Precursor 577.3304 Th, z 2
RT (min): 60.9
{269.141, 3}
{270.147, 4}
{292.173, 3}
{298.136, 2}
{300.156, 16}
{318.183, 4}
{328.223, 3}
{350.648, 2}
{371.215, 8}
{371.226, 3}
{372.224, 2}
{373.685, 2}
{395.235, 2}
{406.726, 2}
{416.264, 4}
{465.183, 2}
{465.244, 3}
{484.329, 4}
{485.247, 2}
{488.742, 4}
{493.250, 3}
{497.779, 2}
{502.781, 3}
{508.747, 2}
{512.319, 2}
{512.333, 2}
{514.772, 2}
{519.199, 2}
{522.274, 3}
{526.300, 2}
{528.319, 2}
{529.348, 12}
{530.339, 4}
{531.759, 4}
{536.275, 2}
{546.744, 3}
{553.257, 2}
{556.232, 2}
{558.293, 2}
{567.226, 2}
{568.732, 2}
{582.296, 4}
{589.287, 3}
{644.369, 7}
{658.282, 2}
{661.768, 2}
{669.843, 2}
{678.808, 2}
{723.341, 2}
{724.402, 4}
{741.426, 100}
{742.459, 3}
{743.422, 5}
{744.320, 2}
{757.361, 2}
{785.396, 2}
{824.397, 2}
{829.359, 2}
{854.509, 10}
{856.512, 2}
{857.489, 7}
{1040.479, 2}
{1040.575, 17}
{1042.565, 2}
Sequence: IGELPDIQIR (99%)
Modifications: none; Molecular formula: C51H88N14O16; Calculated mass: 1152.6503 Da; Precursor error: -3.5 ppm; Matched intensity: 56%; Cleavages seen: 6 of 9; Neutral mass: 1152.646 Da; Order not fixed by the main ion series: G2-E3, Q8-R10
Annotated peaks:
y6 741.426
y9 1040.575
b3 300.156
y4 529.348
y7 854.509
y6 2+ 371.215
y5 644.369
y3 416.264
y6-NH3 724.402
b4-H2O 395.235
y4-NH3 512.319

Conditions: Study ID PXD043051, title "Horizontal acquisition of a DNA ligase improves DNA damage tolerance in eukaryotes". Sample source (organism): Adineta vaga. Conditions of this sample: material: whole animal soluble protein extract. Enzyme: trypsin. Spectrometer: timsTOF Pro.